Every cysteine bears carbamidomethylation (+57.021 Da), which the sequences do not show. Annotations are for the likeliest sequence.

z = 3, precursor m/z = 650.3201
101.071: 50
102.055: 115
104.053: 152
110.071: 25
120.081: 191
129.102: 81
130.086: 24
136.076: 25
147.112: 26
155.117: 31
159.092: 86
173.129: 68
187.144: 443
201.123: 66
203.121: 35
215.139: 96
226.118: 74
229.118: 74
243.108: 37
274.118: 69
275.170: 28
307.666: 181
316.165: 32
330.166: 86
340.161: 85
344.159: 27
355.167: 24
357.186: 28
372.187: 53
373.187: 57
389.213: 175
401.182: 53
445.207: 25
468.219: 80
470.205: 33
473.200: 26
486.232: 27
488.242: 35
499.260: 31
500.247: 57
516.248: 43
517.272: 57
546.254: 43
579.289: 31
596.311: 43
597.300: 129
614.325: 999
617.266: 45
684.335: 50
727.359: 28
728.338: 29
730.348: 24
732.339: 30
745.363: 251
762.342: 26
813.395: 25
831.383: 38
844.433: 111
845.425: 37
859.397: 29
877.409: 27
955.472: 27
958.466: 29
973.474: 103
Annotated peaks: 147.112 is y1 +K, 275.170 is y2 +Q, 389.213 is y3 +N, 517.272 is y4 +Q, 614.325 is y5 +P, 307.666 is y5++, 745.363 is y6 +M, 373.187 is y6++, 844.433 is y7 +V, 973.474 is y8 +E, 215.139 is b2 +TI, 330.166 is b3 +D, 516.248 is b4 +W, 730.348 is b6 +VS[Formyl], 877.409 is b7 +F, 129.102 is y1-H2O, 130.086 is y1-NH3, 372.187 is y3-NH3, 499.260 is y4-H2O, 500.247 is y4-NH3, 728.338 is y6-NH3, 955.472 is y8-H2O, 597.300 is b5-H2O, 859.397 is b7-H2O, 958.466 is b8-H2O, 187.144 is a2, 201.123 is ID-CO internal, 226.118 is PQ internal, 229.118 is ID internal, 243.108 is QN internal, 340.161 is PQN internal, 401.182 is DWV internal, 468.219 is PQNQ internal, 101.071 is imm. Q, 102.055 is imm. E, 104.053 is imm. M, 120.081 is imm. F, 159.092 is imm. W
Candidate: TIDWVS[Formyl]FVEVMPQNQK
Confidence in the match: likely
Could also be: none in contention
Neutral mass: 1947.938 Da

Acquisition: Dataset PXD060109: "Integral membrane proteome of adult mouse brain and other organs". The specimen is from Mus musculus. Digest: trypsin.